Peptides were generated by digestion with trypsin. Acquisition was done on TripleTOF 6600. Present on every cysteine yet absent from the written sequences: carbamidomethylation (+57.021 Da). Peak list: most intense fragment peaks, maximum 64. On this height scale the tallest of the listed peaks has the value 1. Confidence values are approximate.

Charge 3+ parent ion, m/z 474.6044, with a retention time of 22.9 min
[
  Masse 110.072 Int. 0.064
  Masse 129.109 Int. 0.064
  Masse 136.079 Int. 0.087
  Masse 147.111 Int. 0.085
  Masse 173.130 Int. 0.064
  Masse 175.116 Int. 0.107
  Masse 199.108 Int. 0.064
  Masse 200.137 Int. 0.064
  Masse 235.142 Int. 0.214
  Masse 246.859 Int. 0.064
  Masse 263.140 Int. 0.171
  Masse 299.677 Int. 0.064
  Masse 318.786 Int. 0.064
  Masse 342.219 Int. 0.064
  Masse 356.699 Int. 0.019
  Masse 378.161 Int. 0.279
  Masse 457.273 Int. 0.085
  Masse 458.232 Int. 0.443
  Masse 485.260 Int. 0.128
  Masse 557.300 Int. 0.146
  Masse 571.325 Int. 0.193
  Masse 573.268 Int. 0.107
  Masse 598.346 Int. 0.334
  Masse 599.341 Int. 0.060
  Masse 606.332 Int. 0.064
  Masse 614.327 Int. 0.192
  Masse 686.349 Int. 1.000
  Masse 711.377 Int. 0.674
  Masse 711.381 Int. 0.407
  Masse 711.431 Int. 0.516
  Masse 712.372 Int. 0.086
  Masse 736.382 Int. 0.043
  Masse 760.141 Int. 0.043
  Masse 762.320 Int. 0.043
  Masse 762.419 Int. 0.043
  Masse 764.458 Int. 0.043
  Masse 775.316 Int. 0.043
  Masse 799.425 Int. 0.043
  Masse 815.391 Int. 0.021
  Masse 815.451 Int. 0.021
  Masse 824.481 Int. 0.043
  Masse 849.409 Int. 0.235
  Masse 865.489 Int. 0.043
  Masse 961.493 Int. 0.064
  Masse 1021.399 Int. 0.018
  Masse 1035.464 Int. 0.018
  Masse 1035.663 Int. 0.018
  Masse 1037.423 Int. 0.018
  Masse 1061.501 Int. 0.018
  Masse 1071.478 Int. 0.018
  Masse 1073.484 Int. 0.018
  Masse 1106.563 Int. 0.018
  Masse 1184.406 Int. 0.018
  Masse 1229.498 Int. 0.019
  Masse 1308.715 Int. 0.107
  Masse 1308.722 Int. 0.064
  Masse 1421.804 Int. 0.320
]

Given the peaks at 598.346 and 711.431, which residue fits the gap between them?
Subtraction gives 113.085, which matches the residue mass of leucine or isoleucine (L/I) (113.084).

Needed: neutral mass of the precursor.
It is 1420.791 Da, since (m/z − 1.00728) × 3 gives that value.

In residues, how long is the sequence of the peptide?
13 amino acid residues.

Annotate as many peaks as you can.
y1 +R (175.12), y5 (557.30), y6 +G (614.33), y7 +P (711.38), y11++ (606.33), y12 +P (1308.72), b5 (598.35), b5++ (299.68), b6 +I (711.43), b8 +PG (865.49), parent (1421.80), PIHH internal (485.26), imm(H) (110.07)

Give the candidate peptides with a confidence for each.
1. LPIHHIPGPEGVR (near certain)

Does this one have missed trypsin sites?
Count: 0.

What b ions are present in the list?
b5, b6 and b8.

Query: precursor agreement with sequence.
The theoretical m/z is 474.6052, which gives an error of -1.8 ppm.